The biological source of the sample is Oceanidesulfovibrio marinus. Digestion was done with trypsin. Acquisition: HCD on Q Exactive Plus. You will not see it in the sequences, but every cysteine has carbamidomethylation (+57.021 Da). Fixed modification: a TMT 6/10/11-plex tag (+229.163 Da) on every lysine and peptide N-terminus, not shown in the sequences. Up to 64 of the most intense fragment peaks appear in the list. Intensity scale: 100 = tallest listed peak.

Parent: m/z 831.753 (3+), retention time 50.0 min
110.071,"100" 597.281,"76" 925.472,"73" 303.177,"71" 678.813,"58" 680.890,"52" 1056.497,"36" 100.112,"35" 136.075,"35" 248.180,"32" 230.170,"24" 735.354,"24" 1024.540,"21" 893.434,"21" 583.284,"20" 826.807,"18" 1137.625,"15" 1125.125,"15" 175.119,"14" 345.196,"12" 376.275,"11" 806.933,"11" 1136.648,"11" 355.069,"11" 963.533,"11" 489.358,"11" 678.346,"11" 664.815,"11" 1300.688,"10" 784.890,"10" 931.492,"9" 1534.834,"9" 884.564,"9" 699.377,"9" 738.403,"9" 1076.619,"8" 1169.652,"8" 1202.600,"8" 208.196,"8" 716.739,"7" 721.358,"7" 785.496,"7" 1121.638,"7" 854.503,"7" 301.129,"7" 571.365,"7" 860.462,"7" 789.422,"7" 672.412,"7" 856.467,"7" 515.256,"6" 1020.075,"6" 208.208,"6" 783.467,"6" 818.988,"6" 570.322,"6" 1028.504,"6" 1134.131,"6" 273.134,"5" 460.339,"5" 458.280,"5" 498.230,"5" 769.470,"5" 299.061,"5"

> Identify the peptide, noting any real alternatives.
WFDTNYHYIVPELAPDQR [99%]

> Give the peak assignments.
175.119 y(1) +R; 303.177 y(2) +Q; 515.256 y(4) +PD; 699.377 y(6) +LA; 925.472 y(8) +PE; 1024.540 y(9) +V; 1137.625 y(10) +I; 1300.688 y(11) +Y; 678.346 b(3) +WFD; 893.434 b(5) +TN; 1056.497 b(6) +Y; 597.281 b(7)^2 +H; 678.813 b(8)^2 +Y; 735.354 b(9)^2 +I; 784.890 b(10)^2 +V; 498.230 y(4)-NH3; 1028.504 a(6); 273.134 internal YH-CO; 301.129 internal YH; 110.071 H immonium; 136.075 Y immonium; 230.170 tag ion

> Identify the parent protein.
5-methyltetrahydropteroyltriglutamate--homocysteine methyltransferase (metE, A0ABX6NJU3), residues 112 to 129.

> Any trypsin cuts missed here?
Count: 0.

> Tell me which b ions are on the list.
b3, b5, b6, b7, b8, b9 and b10.

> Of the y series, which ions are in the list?
y1, y2, y4, y6, y8, y9, y10 and y11.